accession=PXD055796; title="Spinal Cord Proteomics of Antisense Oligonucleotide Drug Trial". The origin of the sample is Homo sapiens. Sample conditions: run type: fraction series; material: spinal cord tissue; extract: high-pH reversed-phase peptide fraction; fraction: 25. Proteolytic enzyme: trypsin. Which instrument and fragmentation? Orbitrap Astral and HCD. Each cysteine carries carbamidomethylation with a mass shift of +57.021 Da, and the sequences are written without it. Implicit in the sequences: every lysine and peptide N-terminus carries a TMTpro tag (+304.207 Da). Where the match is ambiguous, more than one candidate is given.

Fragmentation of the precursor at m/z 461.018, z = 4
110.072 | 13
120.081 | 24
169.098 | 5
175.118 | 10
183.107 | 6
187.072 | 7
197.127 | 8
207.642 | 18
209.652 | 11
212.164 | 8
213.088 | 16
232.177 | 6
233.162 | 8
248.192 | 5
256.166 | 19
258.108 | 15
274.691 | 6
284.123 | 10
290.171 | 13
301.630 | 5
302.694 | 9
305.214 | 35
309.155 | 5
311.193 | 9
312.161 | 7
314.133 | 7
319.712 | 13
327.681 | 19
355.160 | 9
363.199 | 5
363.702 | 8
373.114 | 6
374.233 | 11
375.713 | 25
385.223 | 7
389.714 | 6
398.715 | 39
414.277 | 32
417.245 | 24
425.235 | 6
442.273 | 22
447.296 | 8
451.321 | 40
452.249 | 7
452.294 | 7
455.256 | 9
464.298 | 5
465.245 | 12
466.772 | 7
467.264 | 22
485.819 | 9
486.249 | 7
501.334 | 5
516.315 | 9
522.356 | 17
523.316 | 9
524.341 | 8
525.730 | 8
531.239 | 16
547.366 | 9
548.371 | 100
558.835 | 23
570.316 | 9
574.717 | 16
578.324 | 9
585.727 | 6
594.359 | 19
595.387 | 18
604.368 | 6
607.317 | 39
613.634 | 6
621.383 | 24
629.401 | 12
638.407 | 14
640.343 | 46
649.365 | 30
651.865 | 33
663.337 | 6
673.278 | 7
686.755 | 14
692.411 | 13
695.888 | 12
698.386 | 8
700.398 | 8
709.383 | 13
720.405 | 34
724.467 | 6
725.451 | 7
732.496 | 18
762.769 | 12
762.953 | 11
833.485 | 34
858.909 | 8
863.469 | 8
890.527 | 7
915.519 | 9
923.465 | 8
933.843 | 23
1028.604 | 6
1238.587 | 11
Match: HPDAALFFPPLRR, probability 99%
Modified residues: only the fixed ones
Monoisotopic mass: 1840.0433 Da
Intensity explained: 33%
Protein's organism: Homo sapiens
Ion assignments: imm. H at 110.072 | imm. F at 120.081 | y1 at 175.118 | internal AAL at 256.166 | internal DAA at 258.108 | internal PDA at 284.123 | cleaved tag at 305.214 | y5-NH3^2 at 311.193 | y5^2 at 319.712 | b3^2 at 327.681 | internal PDAA at 355.160 | b4^2 at 363.199 | b5-H2O^2 at 389.714 | b5^2 at 398.715 | a1 at 414.277 | b1 at 442.273 | b6^2 at 455.256 | internal PPLR at 464.298 | y7^2 at 466.772 | y12^3 at 467.264 | y8^2 at 523.316 | y9^2 at 558.835 | y10^2 at 594.359 | y5-NH3 at 621.383 | y5 at 638.407 | y11^2 at 651.865 | y12^2 at 700.398 | y7-NH3 at 915.519 | y8-NH3 at 1028.604